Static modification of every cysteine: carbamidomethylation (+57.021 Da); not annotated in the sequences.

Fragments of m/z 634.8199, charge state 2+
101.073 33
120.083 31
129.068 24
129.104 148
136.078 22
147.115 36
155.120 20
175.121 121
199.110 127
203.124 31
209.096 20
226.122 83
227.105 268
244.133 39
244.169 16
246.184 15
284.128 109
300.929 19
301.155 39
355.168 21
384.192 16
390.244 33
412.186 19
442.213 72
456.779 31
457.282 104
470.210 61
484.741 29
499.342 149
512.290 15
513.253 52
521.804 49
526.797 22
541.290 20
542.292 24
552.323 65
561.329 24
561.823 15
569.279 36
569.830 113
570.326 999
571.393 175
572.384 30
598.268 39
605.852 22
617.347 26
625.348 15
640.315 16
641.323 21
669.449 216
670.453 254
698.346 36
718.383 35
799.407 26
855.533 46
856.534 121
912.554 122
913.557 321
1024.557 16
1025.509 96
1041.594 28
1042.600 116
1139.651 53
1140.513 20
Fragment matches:
  147.115 y1 +K
  512.290 y4 +FFA
  641.323 y5 +E
  698.346 y6 +G
  799.407 y7 +T
  1025.509 y9 +PE
  513.253 y9++
  1140.513 y10 +D
  244.133 b2 +KD
  129.104 y1-H2O
  226.122 b2-H2O
  227.105 b2-NH3
  120.083 F immonium
First choice: KDPETGEFFAK 90%
Calculated mass: 1267.6085 Da
Matched intensity: 17%
Cleavages seen: 7 of 10
Order not shown by the fragments: P3-E4, F8-A10
Likely also present: GAPEGWVAPVKR, 2+, precursor 633.86. Ions: b2 129.068, y1 175.121, b5 412.186, y4 499.342, b6 598.268, y6 669.449, y8 912.554, y9 1041.594

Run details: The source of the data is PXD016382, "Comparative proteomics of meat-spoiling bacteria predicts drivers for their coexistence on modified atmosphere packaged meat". The sample was digested using trypsin. Fragmentation by HCD; spectra measured on Q Exactive HF-X.